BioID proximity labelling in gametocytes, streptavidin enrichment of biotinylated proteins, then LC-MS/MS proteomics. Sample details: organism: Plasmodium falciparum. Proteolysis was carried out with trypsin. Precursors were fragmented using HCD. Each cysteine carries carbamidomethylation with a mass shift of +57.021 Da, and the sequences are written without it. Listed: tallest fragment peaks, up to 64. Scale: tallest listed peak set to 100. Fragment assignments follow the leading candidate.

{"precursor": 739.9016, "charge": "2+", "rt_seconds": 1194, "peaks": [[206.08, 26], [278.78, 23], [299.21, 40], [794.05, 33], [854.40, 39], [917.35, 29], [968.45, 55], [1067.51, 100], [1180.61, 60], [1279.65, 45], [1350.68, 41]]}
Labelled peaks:
mz,ion
299.21,b3
854.40,y7
968.45,y8
1067.51,y9
1180.61,y10
1279.65,y11
1350.68,y12
Ranked matches: {"KAVIVNTYEGQTR": "99%"}
Mods: none; Formula: C64H107N19O21; Matched intensity: 77%; Backbone bonds with an ion: 6 of 12; Residues whose order the peaks leave open: T7-R13